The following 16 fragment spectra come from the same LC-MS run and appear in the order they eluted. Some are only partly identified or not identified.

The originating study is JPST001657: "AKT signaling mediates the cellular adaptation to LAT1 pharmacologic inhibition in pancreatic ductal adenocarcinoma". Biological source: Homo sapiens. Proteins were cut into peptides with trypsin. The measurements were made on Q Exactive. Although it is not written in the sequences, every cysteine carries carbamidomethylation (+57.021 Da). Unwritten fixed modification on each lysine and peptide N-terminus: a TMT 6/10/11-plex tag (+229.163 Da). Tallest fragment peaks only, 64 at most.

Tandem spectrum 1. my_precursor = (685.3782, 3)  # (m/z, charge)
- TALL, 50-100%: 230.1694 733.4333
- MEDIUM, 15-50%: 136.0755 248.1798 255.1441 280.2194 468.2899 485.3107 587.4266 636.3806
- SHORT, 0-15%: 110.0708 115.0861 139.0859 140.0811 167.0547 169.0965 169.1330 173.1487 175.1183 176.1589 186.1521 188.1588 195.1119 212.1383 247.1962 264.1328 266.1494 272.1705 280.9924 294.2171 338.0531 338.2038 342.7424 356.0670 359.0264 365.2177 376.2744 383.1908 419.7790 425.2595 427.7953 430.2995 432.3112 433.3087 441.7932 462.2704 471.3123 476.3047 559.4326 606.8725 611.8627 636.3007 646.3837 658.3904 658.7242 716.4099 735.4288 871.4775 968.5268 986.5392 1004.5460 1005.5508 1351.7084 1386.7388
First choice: KPPTS[Phospho]PSSPPAPVPR picked at isotope +1
Estimated confidence: 75%
Next best: KPPTSPSS[Phospho]PPAPVPR picked at isotope +1 (20%)
Taxon: Homo sapiens
Fragment ions (top candidate): 175.12 [y1]; 272.17 [y2]; 468.29 [y4]; 636.38 [y6]; 733.43 [y7]; 1004.55 [y10]; 587.43 [b1]; 294.22 [b1++]; 342.74 [b2++]; 441.79 [b4++]; 255.14 [y2-NH3]; 716.41 [y7-NH3]; 986.54 [y10-H2O]; 476.30 [b5-H3PO4++]; 611.86 [b8-H3PO4++]; 559.43 [a1]; 266.15 [internal-PPA]; 365.22 [internal-PAPV]; 462.27 [internal-PPAPV]; 230.17 [whole tag]; 1005.55 [y10 iso1]

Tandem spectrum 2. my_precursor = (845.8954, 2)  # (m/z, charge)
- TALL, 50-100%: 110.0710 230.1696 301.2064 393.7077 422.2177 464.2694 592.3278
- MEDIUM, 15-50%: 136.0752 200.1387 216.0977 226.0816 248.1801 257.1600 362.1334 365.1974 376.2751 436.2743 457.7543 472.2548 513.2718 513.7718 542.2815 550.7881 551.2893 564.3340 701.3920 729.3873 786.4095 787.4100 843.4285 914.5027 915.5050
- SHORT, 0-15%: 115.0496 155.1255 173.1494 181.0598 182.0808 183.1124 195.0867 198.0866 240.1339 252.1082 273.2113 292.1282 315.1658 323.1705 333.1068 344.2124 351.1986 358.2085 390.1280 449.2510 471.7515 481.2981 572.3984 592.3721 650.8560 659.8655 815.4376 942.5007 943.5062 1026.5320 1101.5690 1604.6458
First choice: AYQHGGVTGLSQY[Phospho] picked at isotope +1
Estimated confidence: 45%
Next best: AYQHGGVTGLS[Phospho]QY picked at isotope +1 (40%); AYQHGGVT[Phospho]GLSQY picked at isotope +1 (10%)
Taxon: Homo sapiens
Fragment ions (top candidate): 301.21 [b1]; 464.27 [b2]; 592.33 [b3]; 729.39 [b4]; 786.41 [b5]; 843.43 [b6]; 422.22 [b6++]; 942.50 [b7]; 471.75 [b7++]; 550.79 [b9++]; 513.27 [b8-H2O++]; 273.21 [a1]; 436.27 [a2]; 564.33 [a3]; 701.39 [a4]; 815.44 [a6]; 914.50 [a7]; 115.05 [internal-GG]; 195.09 [internal-HG]; 198.09 [internal-SQ-H2O]; 216.10 [internal-SQ]; 252.11 [internal-HGG]; 292.13 [internal-YQ]; 315.17 [internal-GGVT]; 110.07 [immonium H]; 136.08 [immonium Y]; 230.17 [whole tag]; 472.25 [b7++ iso1]; 513.77 [b8-H2O++ iso1]; 551.29 [b9++ iso1]; 787.41 [b5 iso1]; 915.51 [a7 iso1]; 943.51 [b7 iso1]

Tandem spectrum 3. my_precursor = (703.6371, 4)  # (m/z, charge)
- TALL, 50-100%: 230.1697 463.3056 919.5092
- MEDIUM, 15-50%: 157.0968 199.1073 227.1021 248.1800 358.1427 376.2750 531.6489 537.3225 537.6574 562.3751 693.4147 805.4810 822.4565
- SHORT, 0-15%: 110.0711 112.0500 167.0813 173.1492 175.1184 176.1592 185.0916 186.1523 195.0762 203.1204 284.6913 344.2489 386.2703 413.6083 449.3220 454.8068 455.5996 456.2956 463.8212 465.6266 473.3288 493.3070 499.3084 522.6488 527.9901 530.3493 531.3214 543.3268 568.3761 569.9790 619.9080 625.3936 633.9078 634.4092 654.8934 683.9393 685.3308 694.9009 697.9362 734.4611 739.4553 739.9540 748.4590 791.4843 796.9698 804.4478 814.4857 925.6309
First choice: RLS[Phospho]KPPFQTNPSPEMVSK picked at isotope +1
Estimated confidence: 98%
Mods: phosphorylation on S3 | Explained intensity: 63% | Taxon: Homo sapiens
Fragment ions: 376.28 [y1]; 463.31 [y2]; 562.38 [y3]; 693.41 [y4]; 822.46 [y5]; 919.51 [y6]; 386.27 [b1]; 455.60 [b7+++]; 569.98 [b10+++]; 804.45 [y5-H2O]; 568.38 [b3-H3PO4]; 284.69 [b3-H3PO4++]; 925.63 [b4-H3PO4]; 633.91 [b7-H3PO4++]; 697.94 [b8-H3PO4++]; 748.46 [b9-H3PO4++]; 805.48 [b10-H3PO4++]; 157.10 [internal-PS-CO]; 167.08 [internal-PS-H2O]; 185.09 [internal-PS]; 199.11 [internal-PE-CO]; 227.10 [internal-PE]; 358.14 [internal-PEM]; 685.33 [internal-PPFQTN]; 230.17 [whole tag]; 634.41 [b7-H3PO4++ iso1]

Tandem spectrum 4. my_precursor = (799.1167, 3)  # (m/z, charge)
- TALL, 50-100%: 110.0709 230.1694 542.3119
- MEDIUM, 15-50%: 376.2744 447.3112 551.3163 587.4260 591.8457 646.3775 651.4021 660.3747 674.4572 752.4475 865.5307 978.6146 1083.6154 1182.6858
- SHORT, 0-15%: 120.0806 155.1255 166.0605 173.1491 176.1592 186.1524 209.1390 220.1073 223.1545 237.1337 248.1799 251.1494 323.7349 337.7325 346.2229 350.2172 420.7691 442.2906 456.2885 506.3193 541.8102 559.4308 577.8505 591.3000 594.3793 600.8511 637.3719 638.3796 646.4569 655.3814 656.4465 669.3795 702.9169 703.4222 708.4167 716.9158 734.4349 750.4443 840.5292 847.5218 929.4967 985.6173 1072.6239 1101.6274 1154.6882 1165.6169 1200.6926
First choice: KSPS[Phospho]AGDVHILTGFAK
Estimated confidence: 98%
Mods: phosphorylation on S4 | Explained intensity: 80% | Taxon: Homo sapiens
Fragment ions: 376.27 [y1]; 447.31 [y2]; 594.38 [y3]; 651.40 [y4]; 752.45 [y5]; 865.53 [y6]; 978.61 [y7]; 587.43 [b1]; 674.46 [b2]; 337.73 [b2++]; 591.30 [b7++]; 734.43 [y5-H2O]; 847.52 [y6-H2O]; 656.45 [b2-H2O]; 840.53 [b4-H3PO4]; 420.77 [b4-H3PO4++]; 456.29 [b5-H3PO4++]; 1083.62 [b7-H3PO4]; 542.31 [b7-H3PO4++]; 1182.69 [b8-H3PO4]; 591.85 [b8-H3PO4++]; 660.37 [b9-H3PO4++]; 716.92 [b10-H3PO4++]; 559.43 [a1]; 646.46 [a2]; 209.14 [internal-VH-CO]; 223.15 [internal-HI-CO]; 237.13 [internal-VH]; 251.15 [internal-HI]; 350.22 [internal-VHI]; 110.07 [immonium H]; 120.08 [immonium F]; 230.17 [whole tag]

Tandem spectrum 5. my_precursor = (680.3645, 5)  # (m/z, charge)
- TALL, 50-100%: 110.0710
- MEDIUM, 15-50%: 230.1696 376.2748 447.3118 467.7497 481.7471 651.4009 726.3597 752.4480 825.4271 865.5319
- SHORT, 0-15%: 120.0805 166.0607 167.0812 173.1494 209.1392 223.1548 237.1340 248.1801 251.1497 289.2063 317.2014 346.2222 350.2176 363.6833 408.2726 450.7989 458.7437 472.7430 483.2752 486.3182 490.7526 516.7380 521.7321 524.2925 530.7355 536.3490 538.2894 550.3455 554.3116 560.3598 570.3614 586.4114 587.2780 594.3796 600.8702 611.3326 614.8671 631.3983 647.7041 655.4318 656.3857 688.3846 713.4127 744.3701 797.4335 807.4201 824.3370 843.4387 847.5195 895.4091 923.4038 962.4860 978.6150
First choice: AKLEAQEM[Oxidation]PSQLFTLGASEHS[Phospho]PLK picked at isotope +2
Estimated confidence: 55%
Next best: AKLEAQEM[Oxidation]PSQLFTLGAS[Phospho]EHSPLK picked at isotope +2 (10%)
Fragment ions (top candidate): 376.27 [y1]; 586.41 [y3]; 962.49 [y15++]; 450.80 [b4++]; 486.32 [b5++]; 550.35 [b6++]; 614.87 [b7++]; 688.38 [b8++]; 655.43 [y4-H3PO4]; 110.07 [immonium H]; 120.08 [immonium F]; 230.17 [whole tag]

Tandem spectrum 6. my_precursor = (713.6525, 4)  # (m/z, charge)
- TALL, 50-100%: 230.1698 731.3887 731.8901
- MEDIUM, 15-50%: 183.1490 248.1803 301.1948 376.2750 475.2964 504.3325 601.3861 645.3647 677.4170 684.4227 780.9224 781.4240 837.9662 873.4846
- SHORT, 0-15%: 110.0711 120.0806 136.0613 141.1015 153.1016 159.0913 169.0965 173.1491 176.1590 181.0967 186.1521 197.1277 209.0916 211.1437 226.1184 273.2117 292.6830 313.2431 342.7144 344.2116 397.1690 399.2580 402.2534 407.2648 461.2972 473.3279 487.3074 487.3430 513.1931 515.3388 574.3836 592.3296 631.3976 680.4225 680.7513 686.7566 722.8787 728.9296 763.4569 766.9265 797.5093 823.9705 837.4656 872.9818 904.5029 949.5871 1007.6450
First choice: NFTKPQDGDVIAPLIT[Phospho]PQK picked at isotope +2
Estimated confidence: 99%
Mods: phosphorylation on T16 | Explained intensity: 74% | Taxon: Homo sapiens
Fragment ions: 376.28 [y1]; 504.33 [y2]; 601.39 [y3]; 301.19 [y3++]; 344.21 [b1]; 592.33 [b3]; 949.59 [b4]; 475.30 [b4++]; 645.36 [b7++]; 731.39 [b9++]; 780.92 [b10++]; 837.47 [b11++]; 872.98 [b12++]; 487.31 [y2-NH3]; 292.68 [y3-NH3++]; 684.42 [y4-H3PO4]; 342.71 [y4-H3PO4++]; 797.51 [y5-H3PO4]; 399.26 [y5-H3PO4++]; 1007.65 [y7-H3PO4]; 722.88 [b9-NH3++]; 141.10 [internal-AP-CO]; 169.10 [internal-AP]; 183.15 [internal-PL-CO]; 211.14 [internal-PL]; 226.12 [internal-PQ]; 513.19 [internal-PQDGD]; 120.08 [immonium F]; 230.17 [whole tag]; 731.89 [b9++ iso1]; 781.42 [b10++ iso1]; 837.97 [b11++ iso1]; 873.48 [b12++ iso1]

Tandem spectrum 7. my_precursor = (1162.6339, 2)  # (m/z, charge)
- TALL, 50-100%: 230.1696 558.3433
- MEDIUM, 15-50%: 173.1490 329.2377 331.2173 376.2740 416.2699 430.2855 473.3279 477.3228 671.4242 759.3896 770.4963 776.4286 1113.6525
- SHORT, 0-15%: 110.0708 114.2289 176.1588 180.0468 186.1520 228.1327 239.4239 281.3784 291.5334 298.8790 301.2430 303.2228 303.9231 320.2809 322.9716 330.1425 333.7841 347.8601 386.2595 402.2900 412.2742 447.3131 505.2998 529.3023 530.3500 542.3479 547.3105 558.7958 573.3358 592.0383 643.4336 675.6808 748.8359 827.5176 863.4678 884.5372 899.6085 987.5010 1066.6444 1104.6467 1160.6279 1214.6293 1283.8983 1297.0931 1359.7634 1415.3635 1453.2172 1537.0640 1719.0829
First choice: TVQLVGGLS[Phospho]PLSSPSDTK
Estimated confidence: 99%
Mods: phosphorylation on S9 | Explained intensity: 56% | Taxon: Homo sapiens | Specificity: one end was not made by the enzyme
Fragment ions: 376.27 [y1]; 477.32 [y2]; 776.43 [y5]; 863.47 [y6]; 1160.63 [y9]; 331.22 [b1]; 430.29 [b2]; 558.34 [b3]; 671.42 [b4]; 770.50 [b5]; 827.52 [b6]; 884.54 [b7]; 412.27 [b2-H2O]; 1066.64 [b9-H3PO4]; 303.22 [a1]; 402.29 [a2]; 530.35 [a3]; 643.43 [a4]; 228.13 [internal-VQ]; 230.17 [whole tag]

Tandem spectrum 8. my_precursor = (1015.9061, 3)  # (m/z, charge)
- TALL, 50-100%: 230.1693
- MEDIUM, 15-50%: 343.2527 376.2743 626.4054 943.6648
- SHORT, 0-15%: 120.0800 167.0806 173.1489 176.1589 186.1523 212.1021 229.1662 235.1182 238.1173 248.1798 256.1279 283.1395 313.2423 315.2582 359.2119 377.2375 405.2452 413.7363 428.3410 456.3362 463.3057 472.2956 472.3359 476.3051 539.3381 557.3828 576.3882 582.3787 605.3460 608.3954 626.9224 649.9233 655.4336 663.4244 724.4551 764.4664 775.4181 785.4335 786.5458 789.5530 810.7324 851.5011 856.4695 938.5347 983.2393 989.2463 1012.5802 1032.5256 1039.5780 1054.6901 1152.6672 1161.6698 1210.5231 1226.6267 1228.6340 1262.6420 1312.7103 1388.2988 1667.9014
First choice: LLTS[Phospho]PSLKPSAVSSVTSSTSLSK picked at isotope +1
Estimated confidence: 70%
Next best: LLTSPSLKPS[Phospho]AVSSVTSSTSLSK picked at isotope +1 (20%); LLTSPS[Phospho]LKPSAVSSVTSSTSLSK picked at isotope +1 (5%)
Taxon: Homo sapiens
Fragment ions (top candidate): 376.27 [y1]; 463.31 [y2]; 576.39 [y3]; 663.42 [y4]; 764.47 [y5]; 851.50 [y6]; 938.53 [y7]; 1039.58 [y8]; 1312.71 [y11]; 785.43 [y14++]; 1012.58 [y16++]; 343.25 [b1]; 456.34 [b2]; 557.38 [b3]; 626.41 [b4-H3PO4]; 315.26 [a1]; 428.34 [a2]; 238.12 [internal-PSA-H2O]; 256.13 [internal-PSA]; 655.43 [internal-PSLK]; 230.17 [whole tag]

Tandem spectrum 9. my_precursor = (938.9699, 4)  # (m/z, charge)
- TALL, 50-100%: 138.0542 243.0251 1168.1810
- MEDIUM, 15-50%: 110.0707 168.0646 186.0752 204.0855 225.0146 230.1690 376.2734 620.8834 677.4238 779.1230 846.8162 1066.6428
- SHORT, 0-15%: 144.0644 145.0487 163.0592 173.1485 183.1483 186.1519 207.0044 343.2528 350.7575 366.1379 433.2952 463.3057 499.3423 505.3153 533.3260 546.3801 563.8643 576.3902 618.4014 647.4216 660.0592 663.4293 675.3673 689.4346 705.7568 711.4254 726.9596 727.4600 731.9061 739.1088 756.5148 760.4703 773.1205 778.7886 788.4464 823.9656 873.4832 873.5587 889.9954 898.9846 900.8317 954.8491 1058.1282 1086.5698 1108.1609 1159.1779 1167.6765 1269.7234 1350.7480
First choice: IKPVTENLVLSSHTGFCQS[Phospho]S[Phospho]GDEALSK picked at isotope +1
Estimated confidence: 15%
Next best: IKPVTENLVLSS[Phospho]HTGFCQSS[Phospho]GDEALSK picked at isotope +1 (10%); IKPVTENLVLS[Phospho]S[Phospho]HTGFCQSSGDEALSK picked at isotope +1 (10%); IKPVTENLVLS[Phospho]SHTGFCQSS[Phospho]GDEALSK picked at isotope +1 (10%)
Fragment ions (top candidate): 376.27 [y1]; 463.31 [y2]; 576.39 [y3]; 647.42 [y4]; 343.25 [b1]; 350.76 [b2++]; 499.34 [b5++]; 563.86 [b6++]; 620.88 [b7++]; 677.42 [b8++]; 726.96 [b9++]; 660.06 [b14+++]; 873.48 [y6-H2O]; 110.07 [immonium H]; 230.17 [whole tag]; 727.46 [b9++ iso1]

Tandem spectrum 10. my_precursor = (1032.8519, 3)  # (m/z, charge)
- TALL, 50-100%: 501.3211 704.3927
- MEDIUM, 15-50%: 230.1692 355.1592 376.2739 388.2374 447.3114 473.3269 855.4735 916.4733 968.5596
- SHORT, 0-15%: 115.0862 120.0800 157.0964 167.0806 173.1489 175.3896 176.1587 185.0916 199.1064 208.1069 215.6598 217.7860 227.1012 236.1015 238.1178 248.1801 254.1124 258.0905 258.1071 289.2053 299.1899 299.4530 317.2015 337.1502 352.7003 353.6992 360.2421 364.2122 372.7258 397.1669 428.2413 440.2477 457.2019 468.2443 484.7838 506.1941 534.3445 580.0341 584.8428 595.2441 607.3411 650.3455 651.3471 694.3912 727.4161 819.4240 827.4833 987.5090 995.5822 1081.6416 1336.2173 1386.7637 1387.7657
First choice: SAIPEQIISSTLSS[Phospho]PSSNAPDPCAK picked at isotope +1
Estimated confidence: 45%
Next best: SAIPEQIISSTLS[Phospho]SPSSNAPDPCAK picked at isotope +1 (10%); SAIPEQIISSTLSSPSS[Phospho]NAPDPCAK picked at isotope +1 (10%); SAIPEQIISS[Phospho]TLSSPSSNAPDPCAK picked at isotope +1 (10%)
Fragment ions (top candidate): 376.27 [y1]; 447.31 [y2]; 607.34 [y3]; 704.39 [y4]; 352.70 [y4++]; 819.42 [y5]; 916.47 [y6]; 987.51 [y7]; 317.20 [b1]; 388.24 [b2]; 501.32 [b3]; 727.42 [b5]; 855.47 [b6]; 968.56 [b7]; 1081.64 [b8]; 289.21 [a1]; 360.24 [a2]; 473.33 [a3]; 827.48 [a6]; 157.10 [internal-PS-CO]; 167.08 [internal-PS-H2O]; 185.09 [internal-PS]; 199.11 [internal-PE-CO]; 227.10 [internal-PE]; 258.09 [internal-PC]; 258.11 [internal-EQ]; 337.15 [internal-PEQ-H2O]; 355.16 [internal-PEQ]; 457.20 [internal-PSSNA]; 468.24 [internal-IPEQ]; 230.17 [whole tag]

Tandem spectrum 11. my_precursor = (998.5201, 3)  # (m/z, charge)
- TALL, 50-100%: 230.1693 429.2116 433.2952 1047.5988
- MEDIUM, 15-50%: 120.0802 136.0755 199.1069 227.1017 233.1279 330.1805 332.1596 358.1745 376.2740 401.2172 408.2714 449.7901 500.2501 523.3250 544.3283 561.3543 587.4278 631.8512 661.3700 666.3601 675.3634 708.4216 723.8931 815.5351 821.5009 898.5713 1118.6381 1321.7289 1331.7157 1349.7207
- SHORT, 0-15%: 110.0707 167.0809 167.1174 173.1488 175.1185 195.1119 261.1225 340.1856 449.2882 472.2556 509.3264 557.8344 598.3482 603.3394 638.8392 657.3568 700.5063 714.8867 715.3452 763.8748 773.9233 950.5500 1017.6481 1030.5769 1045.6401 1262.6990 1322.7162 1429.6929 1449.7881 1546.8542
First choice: KLDT[Phospho]FCGSPPYAAPELFQGK
Estimated confidence: 99%
Mods: phosphorylation on T4 | Explained intensity: 79% | Specificity: one end was not made by the enzyme
Fragment ions: 376.27 [y1]; 433.30 [y2]; 561.35 [y3]; 708.42 [y4]; 821.50 [y5]; 950.55 [y6]; 1047.60 [y7]; 1118.64 [y8]; 1449.79 [y11]; 773.92 [y12++]; 587.43 [b1]; 700.51 [b2]; 815.54 [b3]; 408.27 [b3++]; 544.33 [y3-NH3]; 1030.58 [y7-NH3]; 898.57 [b4-H3PO4]; 449.79 [b4-H3PO4++]; 1045.64 [b5-H3PO4]; 523.33 [b5-H3PO4++]; 603.34 [b6-H3PO4++]; 1262.70 [b7-H3PO4]; 631.85 [b7-H3PO4++]; 1349.72 [b8-H3PO4]; 1429.69 [b8-H2O]; 675.36 [b8-H3PO4++]; 715.35 [b8-H2O++]; 723.89 [b9-H3PO4++]; 763.87 [b9-H2O++]; 167.12 [internal-PP-CO]; 195.11 [internal-PP]; 199.11 [internal-PE-CO]; 227.10 [internal-PE]; 233.13 [internal-PY-CO]; 261.12 [internal-PY]; 332.16 [internal-PYA]; 340.19 [internal-PEL]; 358.17 [internal-PPY]; 429.21 [internal-PPYA]; 500.25 [internal-PPYAA]; 120.08 [immonium F]; 136.08 [immonium Y]; 230.17 [whole tag]

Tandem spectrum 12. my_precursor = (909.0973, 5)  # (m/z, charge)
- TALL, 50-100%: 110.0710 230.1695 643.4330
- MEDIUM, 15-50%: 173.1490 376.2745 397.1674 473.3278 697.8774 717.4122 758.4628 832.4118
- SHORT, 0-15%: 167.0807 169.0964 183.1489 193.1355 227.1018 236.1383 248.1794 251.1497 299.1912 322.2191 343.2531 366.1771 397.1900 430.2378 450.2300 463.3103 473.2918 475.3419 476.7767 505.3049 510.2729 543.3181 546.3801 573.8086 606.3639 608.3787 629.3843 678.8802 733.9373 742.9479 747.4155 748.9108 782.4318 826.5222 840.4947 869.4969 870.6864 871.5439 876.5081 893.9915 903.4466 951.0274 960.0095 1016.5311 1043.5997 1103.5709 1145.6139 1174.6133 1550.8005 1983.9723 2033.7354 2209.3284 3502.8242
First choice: S[Phospho]PSSKPSLAVAVDSAPEVAVKEDLETGVHLDPAVK picked at isotope +2
Estimated confidence: 90%
Mods: phosphorylation on S1 | Explained intensity: 42% | Taxon: Homo sapiens
Fragment ions: 376.27 [y1]; 475.34 [y2]; 546.38 [y3]; 643.43 [y4]; 322.22 [y4++]; 758.46 [y5]; 871.54 [y6]; 397.17 [b1]; 782.43 [b11++]; 840.49 [b13-H3PO4++]; 366.18 [internal-HLD]; 629.38 [internal-PSSK]; 110.07 [immonium H]; 230.17 [whole tag]

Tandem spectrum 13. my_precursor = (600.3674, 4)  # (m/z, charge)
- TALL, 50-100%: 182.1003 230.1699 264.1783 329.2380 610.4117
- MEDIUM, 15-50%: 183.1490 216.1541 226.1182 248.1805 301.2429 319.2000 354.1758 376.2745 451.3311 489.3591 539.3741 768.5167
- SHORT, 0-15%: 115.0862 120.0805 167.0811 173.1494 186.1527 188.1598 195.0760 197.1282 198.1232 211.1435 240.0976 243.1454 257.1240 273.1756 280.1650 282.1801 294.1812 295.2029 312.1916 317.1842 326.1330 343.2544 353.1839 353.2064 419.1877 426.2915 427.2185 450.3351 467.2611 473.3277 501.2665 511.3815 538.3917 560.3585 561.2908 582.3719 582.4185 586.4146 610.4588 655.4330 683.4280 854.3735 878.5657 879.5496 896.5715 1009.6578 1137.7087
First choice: VPLAPITDPQQLQLS[Dehydrated]PLK
Estimated confidence: 90%
Mods: dehydration on S15 | Explained intensity: 44% | Taxon: Homo sapiens
Fragment ions: 376.27 [y1]; 489.36 [y2]; 586.41 [y3]; 655.43 [y4]; 768.52 [y5]; 896.57 [y6]; 1009.66 [y7]; 1137.71 [y8]; 329.24 [b1]; 426.29 [b2]; 539.37 [b3]; 610.41 [b4]; 878.57 [y6-H2O]; 879.55 [y6-NH3]; 560.36 [y8-H2O++]; 301.24 [a1]; 511.38 [a3]; 582.42 [a4]; 280.17 [internal-LS[Dehydrated]P]; 282.18 [internal-PLA]; 294.18 [internal-PIT-H2O]; 312.19 [internal-PIT]; 354.18 [internal-PQQ]; 427.22 [internal-PITD]; 467.26 [internal-PQQL]; 230.17 [whole tag]

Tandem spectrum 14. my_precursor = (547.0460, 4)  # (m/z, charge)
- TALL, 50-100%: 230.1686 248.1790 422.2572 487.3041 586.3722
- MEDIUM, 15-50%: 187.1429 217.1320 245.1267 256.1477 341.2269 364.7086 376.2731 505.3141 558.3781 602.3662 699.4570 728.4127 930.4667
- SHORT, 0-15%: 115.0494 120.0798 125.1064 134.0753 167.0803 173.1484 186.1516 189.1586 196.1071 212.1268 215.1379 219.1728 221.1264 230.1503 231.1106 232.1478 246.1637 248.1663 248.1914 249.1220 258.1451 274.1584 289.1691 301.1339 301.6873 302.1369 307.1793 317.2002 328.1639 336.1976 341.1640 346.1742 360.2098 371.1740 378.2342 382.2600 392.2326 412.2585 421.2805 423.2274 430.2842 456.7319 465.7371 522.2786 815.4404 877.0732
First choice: SLGVLPFTLNSGS[Phospho]PEK picked at isotope +1
Estimated confidence: 95%
Mods: phosphorylation on S13 | Explained intensity: 48% | Taxon: Homo sapiens
Fragment ions: 376.27 [y1]; 505.31 [y2]; 602.37 [y3]; 301.69 [y3++]; 317.20 [b1]; 430.28 [b2]; 487.30 [b3]; 586.37 [b4]; 699.46 [b5]; 336.20 [y4-H3PO4++]; 728.41 [y5-H3PO4]; 364.71 [y5-H3PO4++]; 815.44 [y6-H3PO4]; 558.38 [a4]; 328.16 [internal-PFT-H2O]; 346.17 [internal-PFT]; 120.08 [immonium F]; 230.17 [whole tag]

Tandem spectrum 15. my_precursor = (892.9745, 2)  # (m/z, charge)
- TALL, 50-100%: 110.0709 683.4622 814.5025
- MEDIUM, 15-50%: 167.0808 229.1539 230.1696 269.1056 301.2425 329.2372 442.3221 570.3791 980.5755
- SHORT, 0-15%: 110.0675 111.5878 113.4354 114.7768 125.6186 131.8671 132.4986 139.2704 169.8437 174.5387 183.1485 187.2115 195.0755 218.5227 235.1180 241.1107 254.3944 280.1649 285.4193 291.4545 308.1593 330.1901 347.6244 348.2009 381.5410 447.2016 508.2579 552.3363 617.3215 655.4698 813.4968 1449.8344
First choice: VIQLMPS[Phospho]PIMHPL
Estimated confidence: 99%
Mods: phosphorylation on S7 | Explained intensity: 71% | Taxon: Homo sapiens | Specificity: one end was not made by the enzyme
Fragment ions: 229.15 [y2]; 329.24 [b1]; 442.32 [b2]; 570.38 [b3]; 683.46 [b4]; 814.50 [b5]; 348.20 [y3-H2O]; 980.58 [b7-H3PO4]; 301.24 [a1]; 655.47 [a4]; 235.12 [internal-HP]; 241.11 [internal-MH-CO]; 269.11 [internal-MH]; 110.07 [immonium H]; 230.17 [whole tag]

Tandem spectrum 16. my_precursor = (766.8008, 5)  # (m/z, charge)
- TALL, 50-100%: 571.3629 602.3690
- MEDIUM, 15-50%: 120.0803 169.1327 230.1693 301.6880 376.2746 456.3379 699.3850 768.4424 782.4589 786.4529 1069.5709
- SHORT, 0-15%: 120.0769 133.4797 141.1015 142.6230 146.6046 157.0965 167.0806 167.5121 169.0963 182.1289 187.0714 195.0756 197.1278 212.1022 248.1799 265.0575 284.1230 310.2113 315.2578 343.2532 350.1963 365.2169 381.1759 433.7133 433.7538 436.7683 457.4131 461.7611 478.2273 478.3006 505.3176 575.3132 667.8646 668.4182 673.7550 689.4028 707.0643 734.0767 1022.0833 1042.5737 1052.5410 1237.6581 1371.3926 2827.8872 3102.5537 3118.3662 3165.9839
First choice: ILDPNTGEPAPVLSS[Phospho]PPPADVSTFLAFPSPEK picked at isotope +1
Estimated confidence: 55%
Next best: ILDPNTGEPAPVLS[Phospho]SPPPADVSTFLAFPSPEK picked at isotope +1 (15%); ILDPNTGEPAPVLSSPPPADVS[Phospho]TFLAFPSPEK picked at isotope +1 (10%); ILDPNTGEPAPVLSSPPPADVST[Phospho]FLAFPSPEK picked at isotope +1 (10%)
Taxon: Homo sapiens
Fragment ions (top candidate): 376.27 [y1]; 505.32 [y2]; 602.37 [y3]; 301.69 [y3++]; 689.40 [y4]; 786.45 [y5]; 343.25 [b1]; 456.34 [b2]; 571.36 [b3]; 668.42 [b4]; 782.46 [b5]; 1069.57 [b8]; 1237.66 [b10]; 768.44 [y5-H2O]; 1052.54 [b8-NH3]; 315.26 [a1]; 141.10 [internal-PA-CO]; 169.10 [internal-PA]; 169.13 [internal-PV-CO]; 187.07 [internal-GE]; 197.13 [internal-PV]; 212.10 [internal-PN]; 265.06 [internal-S[Phospho]P]; 284.12 [internal-GEP]; 310.21 [internal-PVL]; 365.22 [internal-PAPV]; 381.18 [internal-PPAD]; 478.23 [internal-PPPAD]; 478.30 [internal-PAPVL]; 120.08 [immonium F]; 230.17 [whole tag]